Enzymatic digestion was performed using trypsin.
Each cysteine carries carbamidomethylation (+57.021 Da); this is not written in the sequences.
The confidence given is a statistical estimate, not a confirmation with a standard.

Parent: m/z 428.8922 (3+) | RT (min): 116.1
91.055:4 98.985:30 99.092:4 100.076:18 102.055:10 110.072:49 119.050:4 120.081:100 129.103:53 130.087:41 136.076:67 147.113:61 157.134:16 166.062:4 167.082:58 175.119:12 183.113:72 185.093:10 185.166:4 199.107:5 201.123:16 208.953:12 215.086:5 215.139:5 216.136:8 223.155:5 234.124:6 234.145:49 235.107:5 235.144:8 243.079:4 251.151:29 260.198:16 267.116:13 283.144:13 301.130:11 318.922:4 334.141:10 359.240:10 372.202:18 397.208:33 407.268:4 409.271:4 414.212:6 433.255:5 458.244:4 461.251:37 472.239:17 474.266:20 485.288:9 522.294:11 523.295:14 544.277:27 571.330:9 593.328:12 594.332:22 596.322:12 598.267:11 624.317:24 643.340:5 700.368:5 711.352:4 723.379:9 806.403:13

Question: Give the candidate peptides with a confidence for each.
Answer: {"EVIHYVFYSK": "99%"}

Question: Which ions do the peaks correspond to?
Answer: a1 = 102.055; H immonium = 110.072; F immonium = 120.081; y1-H2O = 129.103; y1-NH3 = 130.087; Y immonium = 136.076; y1 = 147.113; y3(2+) = 199.107; a2 = 201.123; y2-H2O = 216.136; internal IH-CO = 223.155; y2 = 234.145; internal IH = 251.151; internal HY = 301.130; y3 = 397.208; internal IHY = 414.212; b4-H2O = 461.251; y7(2+) = 472.239; y4 = 544.277; b5-H2O = 624.317; y5 = 643.340; b6-H2O = 723.379; y6 = 806.403

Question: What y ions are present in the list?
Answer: y1, y2, y3, y4, y5, y6 and y7.

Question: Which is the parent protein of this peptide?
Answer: Phenylalanine--tRNA ligase beta subunit (pheT, P56145, Helicobacter pylori), residues 490 to 499.

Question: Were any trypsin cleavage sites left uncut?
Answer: No, none.